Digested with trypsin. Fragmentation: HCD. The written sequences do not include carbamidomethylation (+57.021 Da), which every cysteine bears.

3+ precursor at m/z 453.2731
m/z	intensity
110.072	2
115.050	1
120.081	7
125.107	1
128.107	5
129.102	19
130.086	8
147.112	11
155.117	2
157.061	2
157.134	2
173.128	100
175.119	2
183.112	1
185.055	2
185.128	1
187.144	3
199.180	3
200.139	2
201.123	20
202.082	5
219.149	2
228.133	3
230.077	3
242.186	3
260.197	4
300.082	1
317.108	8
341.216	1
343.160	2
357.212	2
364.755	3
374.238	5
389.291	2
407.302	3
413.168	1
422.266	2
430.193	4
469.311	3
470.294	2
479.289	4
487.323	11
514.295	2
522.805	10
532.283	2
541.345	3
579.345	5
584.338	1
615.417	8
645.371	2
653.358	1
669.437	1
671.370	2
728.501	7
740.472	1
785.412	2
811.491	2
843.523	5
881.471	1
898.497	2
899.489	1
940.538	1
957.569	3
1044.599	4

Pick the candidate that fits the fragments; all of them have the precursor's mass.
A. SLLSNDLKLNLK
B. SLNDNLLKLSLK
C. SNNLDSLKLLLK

A (SLLSNDLKLNLK).

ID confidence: firm
Annotated peaks: y1 at 147.11; y2 at 260.20; y3 at 374.24; y4 at 487.32; y5 at 615.42; y6 at 728.50; y6++ at 364.76; y7 at 843.52; y7++ at 422.27; y8 at 957.57; y8++ at 479.29; y9 at 1044.60; y9++ at 522.81; y10++ at 579.35; b2 at 201.12; y1-H2O at 129.10; y1-NH3 at 130.09; y2-H2O at 242.19; y3-NH3 at 357.21; y4-H2O at 469.31; y4-NH3 at 470.29; y8-NH3 at 940.54; y9-NH3++ at 514.30; b2-H2O at 183.11; a2 at 173.13; int(LN-CO) at 200.14; int(SN) at 202.08; int(LN) at 228.13; int(ND) at 230.08; int(SND) at 317.11; int(LNL) at 341.22; int(NDL) at 343.16; int(LSND) at 430.19